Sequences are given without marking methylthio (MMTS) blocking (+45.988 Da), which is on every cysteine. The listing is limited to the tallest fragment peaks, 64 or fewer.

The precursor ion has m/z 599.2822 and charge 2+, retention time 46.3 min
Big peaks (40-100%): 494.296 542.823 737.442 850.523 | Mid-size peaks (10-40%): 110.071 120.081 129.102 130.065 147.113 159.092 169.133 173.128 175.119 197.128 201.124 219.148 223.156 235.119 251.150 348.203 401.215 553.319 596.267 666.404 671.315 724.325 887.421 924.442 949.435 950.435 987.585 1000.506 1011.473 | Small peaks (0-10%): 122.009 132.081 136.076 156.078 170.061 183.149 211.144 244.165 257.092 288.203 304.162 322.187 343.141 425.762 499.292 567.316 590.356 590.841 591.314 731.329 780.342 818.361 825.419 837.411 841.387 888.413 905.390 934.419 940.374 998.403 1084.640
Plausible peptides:
* WSSLQYEER, 99%
Modified residues: none
Calculated monoisotopic mass: 1196.5462 Da
Protein's organism: Rattus norvegicus
Neutral mass: 1196.550 Da
Labelled peaks:
136.076  imm(Y)
159.092  imm(W)
175.119  y1
304.162  y2
343.141  b3-H2O
596.267  y4
724.325  y5
837.411  y6
924.442  y7
1011.473  y8

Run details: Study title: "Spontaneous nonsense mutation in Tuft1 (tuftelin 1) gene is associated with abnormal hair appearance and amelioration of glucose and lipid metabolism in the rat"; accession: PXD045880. Derived from Rattus norvegicus. Sample conditions: strain: BXH6 recombinant inbred; material: liver; genotype: Tuft1 nonsense mutant. The digesting enzyme was trypsin. Acquisition: HCD on Orbitrap Exploris 480.